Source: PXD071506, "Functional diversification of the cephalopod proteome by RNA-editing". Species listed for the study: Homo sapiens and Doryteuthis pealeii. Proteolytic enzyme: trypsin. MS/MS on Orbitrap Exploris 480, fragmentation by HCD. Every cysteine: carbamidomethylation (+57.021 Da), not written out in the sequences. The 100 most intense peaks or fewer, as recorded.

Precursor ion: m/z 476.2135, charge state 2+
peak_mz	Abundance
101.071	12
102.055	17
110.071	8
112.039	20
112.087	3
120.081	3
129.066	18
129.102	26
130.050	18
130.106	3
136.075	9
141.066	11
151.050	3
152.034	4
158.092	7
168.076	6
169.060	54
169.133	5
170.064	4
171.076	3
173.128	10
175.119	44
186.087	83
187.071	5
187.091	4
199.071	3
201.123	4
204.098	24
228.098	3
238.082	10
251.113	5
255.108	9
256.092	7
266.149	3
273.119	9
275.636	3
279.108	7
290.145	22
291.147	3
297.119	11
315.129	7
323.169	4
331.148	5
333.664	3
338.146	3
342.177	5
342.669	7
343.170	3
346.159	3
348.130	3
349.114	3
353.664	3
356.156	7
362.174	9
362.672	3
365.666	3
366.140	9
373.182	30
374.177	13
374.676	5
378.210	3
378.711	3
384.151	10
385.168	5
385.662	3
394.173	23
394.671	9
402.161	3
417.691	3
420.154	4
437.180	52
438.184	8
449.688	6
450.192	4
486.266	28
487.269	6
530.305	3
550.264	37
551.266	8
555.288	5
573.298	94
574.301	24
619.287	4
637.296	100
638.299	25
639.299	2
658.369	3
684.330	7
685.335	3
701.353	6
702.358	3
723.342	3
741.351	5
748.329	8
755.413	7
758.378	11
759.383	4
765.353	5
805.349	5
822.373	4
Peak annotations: y1+ +R at 175.12, y2+ +D at 290.15, y3+ +M[Oxidation] at 437.18, y4+ +I at 550.26, y4++ at 275.64, y5+ +S at 637.30, y6+ +Q at 765.35, y7+ +G at 822.37, b1+ +[Acetyl]-S at 130.05, b2+ +G at 187.07, b3+ +Q at 315.13, b4+ +S at 402.16, y1-NH3+ at 158.09, y2-NH3+ at 273.12, y3-CH4SO+ at 373.18, y3-NH3+ at 420.15, y4-CH4SO+ at 486.27, y5-CH4SO+ at 573.30, y5-H2O+ at 619.29, y6-CH4SO+ at 701.35, y6-NH3+ at 748.33, y6-H2O++ at 374.18, y7-CH4SO+ at 758.38, y7-NH3+ at 805.35, b2-H2O+ at 169.06, b3-H2O+ at 297.12, b4-H2O+ at 384.15, a1+ at 102.06, int(SI-CO) at 173.13, int(GQ) at 186.09, int(SI) at 201.12, imm. Q at 101.07, imm. R-NH3 at 112.09, b2-H2O+ M+1 at 170.06, int(GQ) M+1 at 187.09, y2+ M+1 at 291.15, y6-H2O++ M+1 at 374.68, y3+ M+1 at 438.18, y4-CH4SO+ M+1 at 487.27, y4+ M+1 at 551.27, y5-CH4SO+ M+1 at 574.30, y5+ M+1 at 638.30, y5+ M+2 at 639.30, y6-CH4SO+ M+1 at 702.36, y7-CH4SO+ M+1 at 759.38
Call: [Acetyl]-SGQSIM[Oxidation]DR
Conf.: firm, 99%
Chemical formula: C36H62N12O16S
Intensity explained: 70%
Backbone bonds with an ion: 7 of 7
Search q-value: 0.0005
Source protein: Clathrin assembly protein AP180 (AP180, Q9U6M6)
Position in protein: 2-9
Observed mass: 950.412 Da
Residues the ladder does not order: none